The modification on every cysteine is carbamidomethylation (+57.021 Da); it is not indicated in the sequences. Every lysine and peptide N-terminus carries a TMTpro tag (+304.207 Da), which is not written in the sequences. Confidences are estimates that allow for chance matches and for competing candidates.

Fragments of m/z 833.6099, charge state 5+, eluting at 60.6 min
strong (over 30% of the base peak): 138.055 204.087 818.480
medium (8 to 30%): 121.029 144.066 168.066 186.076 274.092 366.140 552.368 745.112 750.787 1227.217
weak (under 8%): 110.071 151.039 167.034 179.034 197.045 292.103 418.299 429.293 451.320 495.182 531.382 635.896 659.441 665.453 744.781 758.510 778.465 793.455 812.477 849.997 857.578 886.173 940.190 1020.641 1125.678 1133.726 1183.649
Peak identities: HexNAc fragment 138.055, HexNAc 204.087, Y1+++ 818.480, HexNAc-2H2O 168.066, NeuAc-H2O 274.092, HexNAc-H2O 186.076, Y1++ 1227.217, HexHexNAc 366.140, Y0+++ 750.787, y2 552.368, HexNAc fragment 144.066, b5 857.578, b7 1133.726, b6 1020.641, NeuAc 292.103, b4 758.510, b3 659.441, Y0++ 1125.678, immonium H 110.071, y1 451.320, Y2+++ 886.173, b12++ 849.997, b1 418.299, Y3+++ 940.190, y3 665.453, b11++ 793.455, b8++ 635.896, b2 531.382
Suggested sequence: LLQVVYLHSNN(HexNAc4Hex5NeuAc1)ITK (90%)
Precursor mass error: -0.8 ppm
Cleavages seen: 11 of 13
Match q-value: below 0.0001
From protein: Biglycan (BGN, P21810)
Location: 301-314
Protein's organism: Homo sapiens
Residues whose order the peaks leave open: S9-N11

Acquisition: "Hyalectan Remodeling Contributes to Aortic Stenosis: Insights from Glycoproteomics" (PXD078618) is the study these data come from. The sample was obtained from Homo sapiens. Sample details: material: aortic valve leaflet; extract: guanidine HCl extract, glycopeptide enriched (HILIC-Z); multiplexed groups: control valve, noncalcified and calcified regions of diseased valve, pooled reference. Proteins were cut into peptides with trypsin. The instrument in this experiment was Orbitrap Ascend; ions were fragmented by HCD.